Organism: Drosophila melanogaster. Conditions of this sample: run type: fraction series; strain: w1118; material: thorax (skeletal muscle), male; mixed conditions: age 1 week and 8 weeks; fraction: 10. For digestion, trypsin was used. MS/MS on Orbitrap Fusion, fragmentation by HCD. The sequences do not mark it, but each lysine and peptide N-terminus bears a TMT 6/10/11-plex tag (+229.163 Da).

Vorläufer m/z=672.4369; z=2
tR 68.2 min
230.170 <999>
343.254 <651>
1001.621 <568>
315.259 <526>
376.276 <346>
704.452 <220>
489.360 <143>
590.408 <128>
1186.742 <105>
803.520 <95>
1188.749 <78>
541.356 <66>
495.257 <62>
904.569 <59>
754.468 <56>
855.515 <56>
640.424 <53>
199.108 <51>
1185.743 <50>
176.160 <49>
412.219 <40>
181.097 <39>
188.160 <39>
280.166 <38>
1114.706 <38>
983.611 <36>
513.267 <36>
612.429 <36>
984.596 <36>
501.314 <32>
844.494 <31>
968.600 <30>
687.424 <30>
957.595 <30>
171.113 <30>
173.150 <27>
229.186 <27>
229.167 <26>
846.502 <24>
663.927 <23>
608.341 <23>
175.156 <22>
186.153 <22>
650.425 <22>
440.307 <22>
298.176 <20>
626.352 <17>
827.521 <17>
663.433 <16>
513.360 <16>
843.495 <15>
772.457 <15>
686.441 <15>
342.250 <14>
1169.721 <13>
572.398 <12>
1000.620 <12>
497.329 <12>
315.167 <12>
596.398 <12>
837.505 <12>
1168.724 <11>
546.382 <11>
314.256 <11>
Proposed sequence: LPTVNTIK
Estimated confidence: 99%
Intensity explained: 85%
Backbone bonds with an ion: 7 of 7
Protein's organism: Drosophila melanogaster
Measured neutral mass: 1342.859 Da
Annotated peaks:
int PT-CO	171.113
int PT-H2O	181.097
int PT	199.108
cleaved tag	230.170
int PTV-H2O	280.166
int PTV	298.176
int TVN	315.167
a(1)	315.259
b(1)	343.254
y(1)	376.276
int PTVN	412.219
b(2)	440.307
y(2)	489.360
y(7) 2+	501.314
int PTVNT	513.267
a(3)	513.360
b(3)	541.356
y(3)-H2O	572.398
y(3)	590.408
a(4)	612.429
int PTVNTI	626.352
b(4)	640.424
p-H2O 2+	663.433
p-NH3 2+	663.927
y(4)-H2O	686.441
y(4)-NH3	687.424
y(4)	704.452
b(5)	754.468
y(5)	803.520
a(6)	827.521
b(6)-H2O	837.505
b(6)	855.515
y(6)	904.569
b(7)	968.600
y(7)-H2O	983.611
y(7)-NH3	984.596
y(7)	1001.621